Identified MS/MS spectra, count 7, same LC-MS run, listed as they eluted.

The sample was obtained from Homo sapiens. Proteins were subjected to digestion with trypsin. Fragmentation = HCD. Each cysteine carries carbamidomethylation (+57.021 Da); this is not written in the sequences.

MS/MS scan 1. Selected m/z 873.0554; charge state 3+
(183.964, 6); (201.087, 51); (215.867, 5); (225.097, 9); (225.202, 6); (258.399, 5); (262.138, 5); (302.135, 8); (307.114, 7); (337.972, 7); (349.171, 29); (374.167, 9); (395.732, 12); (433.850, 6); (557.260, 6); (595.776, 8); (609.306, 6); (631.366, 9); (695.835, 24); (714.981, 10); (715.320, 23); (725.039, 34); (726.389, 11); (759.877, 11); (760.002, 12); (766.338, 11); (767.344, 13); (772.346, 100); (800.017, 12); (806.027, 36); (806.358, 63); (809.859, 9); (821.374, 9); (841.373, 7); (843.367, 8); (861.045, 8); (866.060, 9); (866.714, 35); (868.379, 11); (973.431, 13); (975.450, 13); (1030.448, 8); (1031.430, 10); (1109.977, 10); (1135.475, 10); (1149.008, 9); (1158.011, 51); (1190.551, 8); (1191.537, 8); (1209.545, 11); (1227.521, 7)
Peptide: AETPSANHSESDSLSQHNDFLSDK isolated at M+1, 90%
Formula: C107H162N32O45
Monoisotopic mass: 2615.1372 Da
Cleavages seen: 9 of 23
Protein's organism: Homo sapiens
Measured neutral mass: 2616.144 Da (M+1 peak)
Order taken from the database: A1-E2, P4-A6, H8-D12, S13-L14, S15-Q16, H17-L21, D23-K24
Fragment assignments:
201.087,b2
262.138,y2
302.135,b3
349.171,y3
557.260,b6
595.776,y10++
695.835,y12++
772.346,y21+++
806.027,y22+++
806.358,y22+++ M+1
821.374,y7-NH3
866.714,precursor-H2O+++
973.431,y17++
975.450,y8
1030.448,y18++
1149.008,y21-H2O++
1158.011,y21++
1190.551,y10

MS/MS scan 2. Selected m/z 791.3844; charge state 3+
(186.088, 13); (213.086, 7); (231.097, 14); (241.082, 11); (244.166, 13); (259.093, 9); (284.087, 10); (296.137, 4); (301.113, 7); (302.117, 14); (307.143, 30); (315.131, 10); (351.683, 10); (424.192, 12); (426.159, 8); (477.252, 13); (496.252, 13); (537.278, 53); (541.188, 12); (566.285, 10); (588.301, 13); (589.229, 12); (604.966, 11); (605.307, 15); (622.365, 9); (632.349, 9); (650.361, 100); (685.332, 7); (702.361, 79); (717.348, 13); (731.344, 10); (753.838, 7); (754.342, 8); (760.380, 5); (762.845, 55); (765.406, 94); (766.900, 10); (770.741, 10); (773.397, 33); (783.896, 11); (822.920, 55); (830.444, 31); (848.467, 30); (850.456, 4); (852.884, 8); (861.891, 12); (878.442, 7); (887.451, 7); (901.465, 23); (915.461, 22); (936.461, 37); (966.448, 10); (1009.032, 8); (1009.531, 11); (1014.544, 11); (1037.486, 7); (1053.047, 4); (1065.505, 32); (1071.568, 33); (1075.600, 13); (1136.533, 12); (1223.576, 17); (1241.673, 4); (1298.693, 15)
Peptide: SAHGALIPTPGM(ox)SAEYAPQGICK, 99%
Formula: C102H162N28O33S2
Monoisotopic mass: 2371.1301 Da
Error: +0.6 ppm
Cleavages seen: 14 of 22
Protein's organism: Homo sapiens
Measured neutral mass: 2371.131 Da
Order taken from the database: S1-H3, G4-A5, P8-T9, P10-M12, G20-I21, C22-K23
Fragment assignments:
186.088,internal QG
296.137,b3
302.117,internal PGM(ox)
307.143,y2
351.683,y6++
424.192,b5
477.252,y4
537.278,b6
566.285,b12-H2O++
589.229,internal PGM(ox)SAE
605.307,y5
622.365,a7
632.349,b7-H2O
650.361,b7
685.332,y6-NH3
702.361,y6
753.838,y14-H2O++
754.342,y14-H2O++ M+1
762.845,y14++
773.397,y7
830.444,b9-H2O
848.467,b9
852.884,y16-H2O++
861.891,y16++
936.461,y8
1065.505,y9
1136.533,y10
1223.576,y11

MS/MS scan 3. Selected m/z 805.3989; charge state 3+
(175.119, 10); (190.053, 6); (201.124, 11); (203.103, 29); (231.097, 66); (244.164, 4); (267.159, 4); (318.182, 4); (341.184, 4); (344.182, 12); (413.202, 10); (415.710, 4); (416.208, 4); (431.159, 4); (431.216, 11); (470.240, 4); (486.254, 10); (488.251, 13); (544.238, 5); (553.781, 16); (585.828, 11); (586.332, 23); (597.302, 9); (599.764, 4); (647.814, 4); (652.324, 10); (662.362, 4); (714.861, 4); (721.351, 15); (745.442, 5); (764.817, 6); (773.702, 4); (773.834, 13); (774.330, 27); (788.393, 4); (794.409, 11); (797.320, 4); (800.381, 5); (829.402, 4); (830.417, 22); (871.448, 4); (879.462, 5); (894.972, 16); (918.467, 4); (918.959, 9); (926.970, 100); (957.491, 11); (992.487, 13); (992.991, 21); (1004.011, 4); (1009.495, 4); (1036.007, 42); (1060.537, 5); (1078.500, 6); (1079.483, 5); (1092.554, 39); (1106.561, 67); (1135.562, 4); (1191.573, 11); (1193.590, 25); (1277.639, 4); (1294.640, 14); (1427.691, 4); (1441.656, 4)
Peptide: TELSMPIQSHVIM(ox)TPQSQSAGR, 90%
Formula: C100H168N30O35S2
Monoisotopic mass: 2413.1730 Da
Error: +0.8 ppm
Cleavages seen: 9 of 21
Protein's organism: Homo sapiens
Measured neutral mass: 2413.175 Da
Order taken from the database: T1-E2, P6-S9, H10-V11, M13-T14, P15-G21
Fragment assignments:
175.119,y1
201.124,internal LS
203.103,a2
231.097,b2
344.182,b3
413.202,b4-H2O
415.710,y8++
431.216,b4
470.240,internal MPIQ
544.238,b5-H2O
662.362,internal PIQSHV
830.417,y8
894.972,y17-CH4SO++
918.467,y17-NH3++
926.970,y17++
992.487,y18++
992.991,y18++ M+1
1004.011,y19-CH4SO++
1036.007,y19++
1078.500,y10
1092.554,y20++
1191.573,y11
1427.691,y13

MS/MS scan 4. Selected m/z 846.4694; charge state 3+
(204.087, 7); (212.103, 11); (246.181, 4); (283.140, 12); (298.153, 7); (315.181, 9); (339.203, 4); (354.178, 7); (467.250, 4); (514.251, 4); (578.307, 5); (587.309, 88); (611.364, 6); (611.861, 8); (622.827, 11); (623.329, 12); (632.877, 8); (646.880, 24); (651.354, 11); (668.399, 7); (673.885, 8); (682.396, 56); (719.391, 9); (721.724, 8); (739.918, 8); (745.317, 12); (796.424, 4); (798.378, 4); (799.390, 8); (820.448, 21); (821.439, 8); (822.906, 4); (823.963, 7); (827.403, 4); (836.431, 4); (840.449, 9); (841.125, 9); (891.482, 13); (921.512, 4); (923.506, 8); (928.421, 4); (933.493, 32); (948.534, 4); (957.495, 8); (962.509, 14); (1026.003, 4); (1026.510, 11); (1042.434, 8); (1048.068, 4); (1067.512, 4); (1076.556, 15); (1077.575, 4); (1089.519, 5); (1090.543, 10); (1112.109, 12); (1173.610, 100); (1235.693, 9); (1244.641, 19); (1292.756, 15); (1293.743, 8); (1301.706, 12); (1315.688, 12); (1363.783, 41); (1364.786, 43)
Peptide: KWKPLQGVGNLAAPNAATSSAVEVK isolated at M+1, 90%
Formula: C113H186N32O34
Monoisotopic mass: 2535.3809 Da
Cleavages seen: 10 of 24
Protein's organism: Homo sapiens
Measured neutral mass: 2536.386 Da (M+1 peak)
Order taken from the database: K1-W2, K3-L11, S19-E23, V24-K25
Fragment assignments:
212.103,internal PN
246.181,y2
283.140,internal APN
298.153,b2-NH3
315.181,b2
339.203,internal PLQ
354.178,internal AAPN
578.307,y12-H2O++
587.309,y12++
611.364,b11++
611.861,b11++ M+1
622.827,y13++
623.329,y13++ M+1
646.880,b12++
673.885,b13-NH3++
682.396,b13++
719.391,y7
820.448,y8
840.449,precursor-NH3+++
891.482,y9
933.493,y20-H2O++
962.509,y10
1076.556,y11
1173.610,y12
1244.641,y13
1292.756,b12
1315.688,y14
1363.783,b13
1364.786,b13 M+1

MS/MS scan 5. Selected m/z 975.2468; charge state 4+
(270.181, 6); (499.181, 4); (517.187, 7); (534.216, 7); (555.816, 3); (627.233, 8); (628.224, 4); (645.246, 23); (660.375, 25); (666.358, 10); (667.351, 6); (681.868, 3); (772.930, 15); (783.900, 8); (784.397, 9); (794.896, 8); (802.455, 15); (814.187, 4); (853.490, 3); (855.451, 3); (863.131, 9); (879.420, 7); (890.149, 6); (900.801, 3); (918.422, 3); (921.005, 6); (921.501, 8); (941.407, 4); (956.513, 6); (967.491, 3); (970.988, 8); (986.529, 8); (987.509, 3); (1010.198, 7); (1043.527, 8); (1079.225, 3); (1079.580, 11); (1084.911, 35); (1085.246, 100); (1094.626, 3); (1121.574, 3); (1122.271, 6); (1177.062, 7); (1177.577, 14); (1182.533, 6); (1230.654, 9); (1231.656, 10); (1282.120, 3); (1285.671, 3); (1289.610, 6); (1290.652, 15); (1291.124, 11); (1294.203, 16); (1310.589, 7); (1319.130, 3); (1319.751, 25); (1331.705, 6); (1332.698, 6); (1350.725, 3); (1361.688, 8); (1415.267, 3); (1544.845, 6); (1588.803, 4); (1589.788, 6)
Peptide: GQDSEQPQAQLQPEAQLHAPAQPQPQLQLQLQSHK isolated at M+1, 90%
Formula: C167H266N52O56
Monoisotopic mass: 3895.9565 Da
Cleavages seen: 11 of 34
Protein's organism: Homo sapiens
Measured neutral mass: 3896.958 Da (M+1 peak)
Order taken from the database: G1-E5, P7-A9, Q10-L11, P13-H18, P20-Q22, P23-Q24, P25-Q26, L27-Q28, L29-K35
Fragment assignments:
499.181,b5-H2O
517.187,b5
627.233,b6-H2O
628.224,b6-NH3
645.246,b6
660.375,y11++
666.358,internal PQAQLQ
772.930,y13++
853.490,y7
863.131,y23+++
921.005,y16++
921.501,y16++ M+1
941.407,b9
956.513,y17++
1084.911,y29+++
1085.246,y29+++ M+1
1094.626,y9
1177.062,b22++
1182.533,b11
1285.671,y23-NH3++
1289.610,b24++
1294.203,y23++
1310.589,b12
1319.751,y11
1544.845,y13

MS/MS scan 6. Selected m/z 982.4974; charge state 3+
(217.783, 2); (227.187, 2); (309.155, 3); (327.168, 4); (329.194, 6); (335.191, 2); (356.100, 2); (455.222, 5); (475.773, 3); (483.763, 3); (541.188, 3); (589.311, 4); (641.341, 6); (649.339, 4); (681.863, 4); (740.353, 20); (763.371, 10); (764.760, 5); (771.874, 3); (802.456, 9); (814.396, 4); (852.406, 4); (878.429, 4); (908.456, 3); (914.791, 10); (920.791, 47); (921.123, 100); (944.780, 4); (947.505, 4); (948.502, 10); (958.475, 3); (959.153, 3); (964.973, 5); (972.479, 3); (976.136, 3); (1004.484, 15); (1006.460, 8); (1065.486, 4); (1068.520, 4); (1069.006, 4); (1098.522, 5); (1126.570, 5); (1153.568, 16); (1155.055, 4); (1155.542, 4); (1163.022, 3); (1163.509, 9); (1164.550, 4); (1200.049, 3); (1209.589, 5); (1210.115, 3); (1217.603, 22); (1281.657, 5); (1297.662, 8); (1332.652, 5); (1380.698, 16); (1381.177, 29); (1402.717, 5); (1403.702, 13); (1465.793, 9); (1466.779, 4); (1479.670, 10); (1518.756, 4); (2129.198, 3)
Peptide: ALPTQQGLQGRPAFPGYGVQDSSPYPGR isolated at M+1, 90%
Formula: C131H198N38O40
Monoisotopic mass: 2943.4628 Da
Cleavages seen: 10 of 27
Protein's organism: Homo sapiens
Measured neutral mass: 2944.470 Da (M+1 peak)
Order taken from the database: A1-L2, P3-Q5, G7-L8, G10-F14, P15-V19, Q20-D21, P24-Y25, P26-R28
Fragment assignments:
309.155,internal PTQ-H2O
327.168,internal PTQ
329.194,y3
455.222,internal PTQQ
589.311,y5
740.353,y14++
763.371,y7
920.791,y26+++
921.123,y26+++ M+1
1004.484,y19++
1006.460,y9
1068.520,y20++
1126.570,b22-NH3++
1153.568,y22++
1217.603,y23++
1380.698,y26++
1465.793,b14
1479.670,y14

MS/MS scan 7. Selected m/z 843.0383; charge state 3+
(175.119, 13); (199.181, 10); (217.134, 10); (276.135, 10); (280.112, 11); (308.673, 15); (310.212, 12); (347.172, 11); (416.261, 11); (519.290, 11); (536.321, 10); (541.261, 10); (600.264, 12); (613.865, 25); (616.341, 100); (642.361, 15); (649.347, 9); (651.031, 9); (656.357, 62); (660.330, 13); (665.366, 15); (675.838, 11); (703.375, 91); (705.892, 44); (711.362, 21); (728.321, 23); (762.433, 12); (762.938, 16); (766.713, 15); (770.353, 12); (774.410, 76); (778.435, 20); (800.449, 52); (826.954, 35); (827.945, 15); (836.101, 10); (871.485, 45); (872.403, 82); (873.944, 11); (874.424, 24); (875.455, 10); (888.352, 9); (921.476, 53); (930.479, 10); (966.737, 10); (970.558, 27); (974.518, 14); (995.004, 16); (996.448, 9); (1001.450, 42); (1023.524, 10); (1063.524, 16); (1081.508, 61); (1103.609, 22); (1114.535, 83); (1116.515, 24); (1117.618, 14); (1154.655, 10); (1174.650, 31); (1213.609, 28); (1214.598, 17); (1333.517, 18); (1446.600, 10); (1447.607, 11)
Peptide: VEDGAQQCLDCGLCFASPGSLSR, 99%
Formula: C102H163N31O38S3
Monoisotopic mass: 2526.0937 Da
Error: -0.3 ppm
Cleavages seen: 11 of 22
Protein's organism: Homo sapiens
Measured neutral mass: 2526.093 Da
Order taken from the database: V1-Q6, L9-G12, G19-S22
Fragment assignments:
175.119,y1
308.673,y6++
519.290,y5
541.261,y10++
600.264,b6
616.341,y6
703.375,y7
728.321,b7
774.410,y8
888.352,b8
921.476,y9
1081.508,y10
1333.517,b12
1446.600,b13
1447.607,b13 M+1